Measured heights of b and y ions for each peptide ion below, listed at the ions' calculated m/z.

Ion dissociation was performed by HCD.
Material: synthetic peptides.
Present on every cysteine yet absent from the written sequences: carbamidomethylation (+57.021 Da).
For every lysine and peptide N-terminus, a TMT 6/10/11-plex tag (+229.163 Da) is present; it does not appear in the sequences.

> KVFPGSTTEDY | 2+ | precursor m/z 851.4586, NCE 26
1. pico m/z 182.081, int. 40 = y1
2. pico m/z 297.108, int. 40 = y2
3. pico m/z 426.151, int. 10 = y3
4. pico m/z 494.323, int. 30 = b5²⁺
5. pico m/z 527.198, int. 10 = y4
6. pico m/z 537.839, int. 70 = b6²⁺
7. pico m/z 587.428, int. 80 = b1
8. pico m/z 588.363, int. 120 = b7²⁺
9. pico m/z 638.887, int. 200 = b8²⁺
10. pico m/z 686.497, int. 120 = b2
11. pico m/z 703.408, int. 420 = b9²⁺
12. pico m/z 760.922, int. 999 = b10²⁺
13. pico m/z 833.565, int. 350 = b3
14. pico m/z 869.352, int. 250 = y8
15. pico m/z 987.639, int. 30 = b5
16. pico m/z 1016.421, int. 60 = y9
17. pico m/z 1074.671, int. 50 = b6
18. pico m/z 1175.719, int. 60 = b7
19. pico m/z 1276.767, int. 30 = b8
20. pico m/z 1405.809, int. 20 = b9

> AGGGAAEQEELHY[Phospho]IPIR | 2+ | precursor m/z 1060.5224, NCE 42
1. pico m/z 175.119, int. 829 = y1
2. pico m/z 288.203, int. 70 = y2
3. pico m/z 301.207, int. 509 = b1
4. pico m/z 358.229, int. 280 = b2
5. pico m/z 385.256, int. 999 = y3
6. pico m/z 415.250, int. 210 = b3
7. pico m/z 472.272, int. 440 = b4
8. pico m/z 498.340, int. 310 = y4
9. pico m/z 543.309, int. 609 = b5
10. pico m/z 614.346, int. 569 = b6
11. pico m/z 690.341, int. 260 = b12²⁺
12. pico m/z 741.370, int. 140 = y5
13. pico m/z 743.389, int. 539 = b7
14. pico m/z 811.856, int. 100 = b13²⁺
15. pico m/z 871.447, int. 280 = b8
16. pico m/z 878.428, int. 170 = y6
17. pico m/z 991.512, int. 150 = y7
18. pico m/z 1000.490, int. 310 = b9
19. pico m/z 1120.555, int. 50 = y8
20. pico m/z 1129.532, int. 629 = b10
21. pico m/z 1242.616, int. 450 = b11
22. pico m/z 1249.598, int. 20 = y9
23. pico m/z 1379.675, int. 110 = b12

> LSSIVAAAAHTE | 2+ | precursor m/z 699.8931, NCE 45
1. pico m/z 148.060, int. 50 = y1
2. pico m/z 249.108, int. 80 = y2
3. pico m/z 343.254, int. 290 = b1
4. pico m/z 386.167, int. 130 = y3
5. pico m/z 430.286, int. 210 = b2
6. pico m/z 457.204, int. 10 = y4
7. pico m/z 517.318, int. 599 = b3
8. pico m/z 630.402, int. 999 = b4
9. pico m/z 729.471, int. 789 = b5
10. pico m/z 800.508, int. 649 = b6
11. pico m/z 871.545, int. 380 = b7
12. pico m/z 942.582, int. 190 = b8
13. pico m/z 1013.619, int. 40 = b9

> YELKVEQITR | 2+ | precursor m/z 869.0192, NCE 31
1. pico m/z 175.119, int. 759 = y1
2. pico m/z 276.167, int. 260 = y2
3. pico m/z 393.234, int. 749 = b1
4. pico m/z 517.309, int. 999 = y4
5. pico m/z 522.276, int. 609 = b2
6. pico m/z 551.843, int. 140 = y7²⁺
7. pico m/z 608.385, int. 380 = y8²⁺
8. pico m/z 610.868, int. 230 = b6²⁺
9. pico m/z 635.360, int. 300 = b3
10. pico m/z 646.352, int. 250 = y5
11. pico m/z 672.906, int. 330 = y9²⁺
12. pico m/z 674.897, int. 629 = b7²⁺
13. pico m/z 731.440, int. 430 = b8²⁺
14. pico m/z 745.420, int. 270 = y6
15. pico m/z 781.963, int. 579 = b9²⁺
16. pico m/z 992.618, int. 310 = b4
17. pico m/z 1091.687, int. 180 = b5
18. pico m/z 1102.678, int. 380 = y7
19. pico m/z 1215.762, int. 470 = y8
20. pico m/z 1220.729, int. 699 = b6
21. pico m/z 1344.805, int. 410 = y9
22. pico m/z 1348.788, int. 170 = b7
23. pico m/z 1562.919, int. 400 = b9

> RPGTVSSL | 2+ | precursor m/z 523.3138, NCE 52
1. pico m/z 132.102, int. 999 = y1
2. pico m/z 219.134, int. 669 = y2
3. pico m/z 306.166, int. 40 = y3
4. pico m/z 321.200, int. 370 = b4²⁺
5. pico m/z 370.734, int. 90 = b5²⁺
6. pico m/z 386.271, int. 579 = b1
7. pico m/z 414.250, int. 110 = b6²⁺
8. pico m/z 457.766, int. 50 = b7²⁺
9. pico m/z 483.324, int. 30 = b2
10. pico m/z 540.346, int. 90 = b3
11. pico m/z 641.393, int. 190 = b4
12. pico m/z 660.356, int. 60 = y7
13. pico m/z 740.462, int. 40 = b5

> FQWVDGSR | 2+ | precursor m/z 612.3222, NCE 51
1. pico m/z 175.119, int. 899 = y1
2. pico m/z 262.151, int. 60 = y2
3. pico m/z 319.172, int. 999 = y3
4. pico m/z 377.239, int. 719 = b1
5. pico m/z 434.199, int. 60 = y4
6. pico m/z 505.297, int. 749 = b2
7. pico m/z 533.268, int. 30 = y5
8. pico m/z 691.377, int. 90 = b3
9. pico m/z 719.347, int. 20 = y6

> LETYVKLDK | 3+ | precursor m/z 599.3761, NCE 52
1. pico m/z 343.254, int. 669 = b1
2. pico m/z 376.276, int. 999 = y1
3. pico m/z 472.297, int. 909 = b2
4. pico m/z 481.326, int. 30 = y4²⁺
5. pico m/z 491.303, int. 280 = y2
6. pico m/z 573.345, int. 699 = b3
7. pico m/z 604.387, int. 280 = y3
8. pico m/z 653.413, int. 20 = b7²⁺
9. pico m/z 736.408, int. 380 = b4
10. pico m/z 835.476, int. 160 = b5

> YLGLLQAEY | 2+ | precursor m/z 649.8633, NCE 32
1. pico m/z 182.081, int. 120 = y1
2. pico m/z 382.161, int. 10 = y3
3. pico m/z 393.234, int. 40 = b1
4. pico m/z 506.318, int. 50 = b2
5. pico m/z 563.339, int. 170 = b3
6. pico m/z 676.423, int. 999 = b4
7. pico m/z 789.507, int. 559 = b5
8. pico m/z 917.566, int. 340 = b6
9. pico m/z 988.603, int. 140 = b7
10. pico m/z 1117.646, int. 60 = b8

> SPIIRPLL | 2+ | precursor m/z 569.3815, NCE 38
1. pico m/z 132.102, int. 21 = y1
2. pico m/z 245.186, int. 84 = y2
3. pico m/z 317.202, int. 894 = b1
4. pico m/z 342.239, int. 347 = y3
5. pico m/z 398.766, int. 999 = b5²⁺
6. pico m/z 411.284, int. 32 = y7²⁺
7. pico m/z 414.255, int. 21 = b2
8. pico m/z 447.292, int. 63 = b6²⁺
9. pico m/z 498.340, int. 95 = y4
10. pico m/z 503.834, int. 189 = b7²⁺
11. pico m/z 527.339, int. 799 = b3
12. pico m/z 611.424, int. 105 = y5
13. pico m/z 640.423, int. 305 = b4
14. pico m/z 724.508, int. 63 = y6
15. pico m/z 796.524, int. 53 = b5
16. pico m/z 821.561, int. 841 = y7

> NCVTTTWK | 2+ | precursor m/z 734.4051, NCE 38
1. pico m/z 344.213, int. 699 = b1
2. pico m/z 376.276, int. 919 = y1
3. pico m/z 504.244, int. 999 = b2
4. pico m/z 562.355, int. 659 = y2
5. pico m/z 603.312, int. 609 = b3
6. pico m/z 663.403, int. 470 = y3
7. pico m/z 704.360, int. 549 = b4
8. pico m/z 764.450, int. 330 = y4
9. pico m/z 805.408, int. 330 = b5
10. pico m/z 865.498, int. 519 = y5
11. pico m/z 906.455, int. 280 = b6
12. pico m/z 964.567, int. 130 = y6
13. pico m/z 1092.535, int. 90 = b7
14. pico m/z 1124.597, int. 130 = y7

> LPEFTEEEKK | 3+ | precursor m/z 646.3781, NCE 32
1. pico m/z 343.254, int. 400 = b1
2. pico m/z 367.270, int. 60 = y2²⁺
3. pico m/z 376.276, int. 40 = y1
4. pico m/z 431.792, int. 70 = y3²⁺
5. pico m/z 496.313, int. 80 = y4²⁺
6. pico m/z 560.834, int. 20 = y5²⁺
7. pico m/z 569.350, int. 40 = b3
8. pico m/z 611.358, int. 40 = y6²⁺
9. pico m/z 684.892, int. 110 = y7²⁺
10. pico m/z 716.418, int. 20 = b4
11. pico m/z 733.534, int. 20 = y2
12. pico m/z 749.414, int. 30 = y8²⁺
13. pico m/z 781.429, int. 30 = b9²⁺
14. pico m/z 797.940, int. 999 = y9²⁺
15. pico m/z 817.466, int. 10 = b5
16. pico m/z 862.576, int. 10 = y3
17. pico m/z 946.508, int. 20 = b6
18. pico m/z 991.619, int. 10 = y4
19. pico m/z 1075.551, int. 20 = b7
20. pico m/z 1204.594, int. 10 = b8
21. pico m/z 1221.709, int. 10 = y6

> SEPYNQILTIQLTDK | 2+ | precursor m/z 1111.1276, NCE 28
1. pico m/z 317.202, int. 110 = b1
2. pico m/z 376.276, int. 999 = y1
3. pico m/z 446.245, int. 899 = b2
4. pico m/z 491.303, int. 160 = y2
5. pico m/z 543.298, int. 20 = b3
6. pico m/z 592.350, int. 270 = y3
7. pico m/z 705.434, int. 230 = y4
8. pico m/z 706.361, int. 130 = b4
9. pico m/z 820.404, int. 140 = b5
10. pico m/z 833.493, int. 440 = y5
11. pico m/z 888.509, int. 110 = y13²⁺
12. pico m/z 946.577, int. 200 = y6
13. pico m/z 948.462, int. 250 = b6
14. pico m/z 953.030, int. 40 = y14²⁺
15. pico m/z 1047.625, int. 320 = y7
16. pico m/z 1061.547, int. 340 = b7
17. pico m/z 1160.709, int. 300 = y8
18. pico m/z 1174.631, int. 260 = b8
19. pico m/z 1273.793, int. 90 = y9
20. pico m/z 1275.678, int. 120 = b9
21. pico m/z 1388.762, int. 110 = b10
22. pico m/z 1401.851, int. 40 = y10
23. pico m/z 1515.894, int. 30 = y11
24. pico m/z 1629.905, int. 60 = b12
25. pico m/z 1776.010, int. 80 = y13
26. pico m/z 1845.980, int. 70 = b14

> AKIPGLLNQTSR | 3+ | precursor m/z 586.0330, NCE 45
1. pico m/z 175.119, int. 480 = y1
2. pico m/z 262.151, int. 140 = y2
3. pico m/z 301.207, int. 420 = b1
4. pico m/z 329.736, int. 789 = b2²⁺
5. pico m/z 363.199, int. 100 = y3
6. pico m/z 386.278, int. 430 = b3²⁺
7. pico m/z 434.805, int. 20 = b4²⁺
8. pico m/z 463.315, int. 859 = b5²⁺
9. pico m/z 491.257, int. 100 = y4
10. pico m/z 519.857, int. 579 = b6²⁺
11. pico m/z 576.399, int. 170 = b7²⁺
12. pico m/z 605.300, int. 200 = y5
13. pico m/z 633.421, int. 150 = b8²⁺
14. pico m/z 658.465, int. 260 = b2
15. pico m/z 697.450, int. 20 = b9²⁺
16. pico m/z 718.384, int. 180 = y6
17. pico m/z 728.446, int. 20 = y11²⁺
18. pico m/z 771.549, int. 120 = b3
19. pico m/z 831.468, int. 70 = y7
20. pico m/z 888.490, int. 170 = y8
21. pico m/z 925.624, int. 40 = b5
22. pico m/z 985.543, int. 999 = y9
23. pico m/z 1038.708, int. 50 = b6
24. pico m/z 1098.627, int. 140 = y10